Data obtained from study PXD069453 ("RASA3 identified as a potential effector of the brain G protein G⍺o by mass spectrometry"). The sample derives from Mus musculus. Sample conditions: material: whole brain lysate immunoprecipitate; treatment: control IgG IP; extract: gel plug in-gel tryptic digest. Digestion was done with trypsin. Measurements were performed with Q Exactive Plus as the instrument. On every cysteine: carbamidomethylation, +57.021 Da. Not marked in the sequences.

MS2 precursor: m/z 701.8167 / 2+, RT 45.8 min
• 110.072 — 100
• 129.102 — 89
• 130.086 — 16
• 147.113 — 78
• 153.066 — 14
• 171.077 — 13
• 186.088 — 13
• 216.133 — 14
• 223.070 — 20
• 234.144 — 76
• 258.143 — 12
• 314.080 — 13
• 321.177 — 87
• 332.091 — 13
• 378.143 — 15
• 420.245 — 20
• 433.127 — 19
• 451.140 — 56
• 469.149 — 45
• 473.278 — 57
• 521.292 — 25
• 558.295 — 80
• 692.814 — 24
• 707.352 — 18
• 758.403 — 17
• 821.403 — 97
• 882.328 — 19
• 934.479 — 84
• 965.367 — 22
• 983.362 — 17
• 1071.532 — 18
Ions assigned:
147.113 → y(1) +K
234.144 → y(2) +S
321.177 → y(3) +S
420.245 → y(4) +V
521.292 → y(5) +T
707.352 → y(7) +AD
821.403 → y(8) +N
934.479 → y(9) +L
1071.532 → y(10) +H
332.091 → b(2) +(ac)-EC
469.149 → b(3) +H
882.328 → b(7)
129.102 → y(1)-H2O
130.086 → y(1)-NH3
216.133 → y(2)-H2O
314.080 → b(2)-H2O
451.140 → b(3)-H2O
965.367 → b(8)-H2O
692.814 → precursor-H2O^2+
186.088 → int(NA)
110.072 → imm(H)
Top candidate: (ac)-ECHLNADTVSSK, probability 85%
Modifications: acetylation on the N-terminus
Monoisotopic mass: 1401.6194 Da
Precursor mass error: -0.4 ppm
Explained intensity: 78%
Bond coverage: 9 of 11
Measured neutral mass: 1401.619 Da
Residues the ladder does not order: E1-C2, A6-D7